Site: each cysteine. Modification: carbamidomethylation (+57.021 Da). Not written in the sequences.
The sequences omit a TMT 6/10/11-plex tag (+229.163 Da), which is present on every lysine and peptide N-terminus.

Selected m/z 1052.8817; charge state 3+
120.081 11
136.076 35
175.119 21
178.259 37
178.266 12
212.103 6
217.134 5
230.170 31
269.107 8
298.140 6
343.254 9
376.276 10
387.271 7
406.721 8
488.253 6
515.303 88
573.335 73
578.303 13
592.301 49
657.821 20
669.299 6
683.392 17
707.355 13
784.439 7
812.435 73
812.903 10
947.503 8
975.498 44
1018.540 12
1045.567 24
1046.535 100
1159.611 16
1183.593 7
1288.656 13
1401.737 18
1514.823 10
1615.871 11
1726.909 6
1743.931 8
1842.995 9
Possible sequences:
#1 LGDPAEYAHMVQTIIENPFLN[Deamidated]GEVIR - 98%
Modifications: deamidation on N21
Formula: C139[13C]4H223N34[15N]O43S
Theoretical neutral mass: 3155.6164 Da
Mass error: +2.2 ppm
Matched intensity: 89%
Cleavages seen: 18 of 25
Observed mass: 3155.623 Da
Ion assignments: 120.081 = F immonium; 136.076 = Y immonium; 175.119 = y1; 212.103 = internal NP; 230.170 = cleaved tag; 269.107 = internal HM; 298.140 = internal PAE; 343.254 = b1; 387.271 = y3; 515.303 = b3; 573.335 = y5; 592.301 = b9^2; 657.821 = b10^2; 669.299 = internal PAEYAH; 683.392 = b5; 707.355 = b11^2; 784.439 = a6; 812.435 = b6; 812.903 = b13-H2O^2; 947.503 = a7; 975.498 = b7; 1018.540 = a8; 1045.567 = y9; 1046.535 = b8; 1159.611 = y10; 1183.593 = b9; 1288.656 = y11; 1401.737 = y12; 1514.823 = y13; 1615.871 = y14; 1726.909 = y15-NH3; 1743.931 = y15; 1842.995 = y16

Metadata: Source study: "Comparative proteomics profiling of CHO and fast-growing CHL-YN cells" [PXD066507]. Sample origin: Cricetulus griseus. Recorded for this sample: tmt channels: CHO-K1-IgG cells, CHL-YN-IgG cells, lung tissue (triplicates); fraction: 12. The digest was prepared with trypsin. The instrument was Orbitrap Fusion Lumos, and the fragmentation method was HCD.